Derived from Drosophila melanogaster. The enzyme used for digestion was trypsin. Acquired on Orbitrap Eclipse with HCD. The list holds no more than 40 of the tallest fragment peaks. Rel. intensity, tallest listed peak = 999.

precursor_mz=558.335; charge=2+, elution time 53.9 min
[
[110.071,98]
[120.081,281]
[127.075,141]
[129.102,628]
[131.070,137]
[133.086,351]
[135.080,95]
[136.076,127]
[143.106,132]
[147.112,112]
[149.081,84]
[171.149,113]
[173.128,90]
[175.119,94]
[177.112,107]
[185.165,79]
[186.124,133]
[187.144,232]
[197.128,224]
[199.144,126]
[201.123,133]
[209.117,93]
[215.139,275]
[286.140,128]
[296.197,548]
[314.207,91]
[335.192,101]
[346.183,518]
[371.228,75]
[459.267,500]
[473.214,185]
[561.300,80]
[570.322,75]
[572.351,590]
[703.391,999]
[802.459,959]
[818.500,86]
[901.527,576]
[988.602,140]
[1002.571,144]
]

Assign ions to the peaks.
175.12 [y1 +R], 346.18 [y4 +GGG], 459.27 [y5 +L], 572.35 [y6 +L], 703.39 [y7 +M], 802.46 [y8 +V], 901.53 [y9 +V], 1002.57 [y10 +T], 215.14 [b2 +LT], 314.21 [b3 +V], 197.13 [b2-H2O], 296.20 [b3-H2O], 187.14 [a2], 171.15 [internal VV-CO], 173.13 [internal TV-CO], 199.14 [internal VV], 201.12 [internal TV]

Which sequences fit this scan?
LTVVMLLGGGR
Assignment confidence: very high

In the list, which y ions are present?
y1, y4, y5, y6, y7, y8, y9 and y10.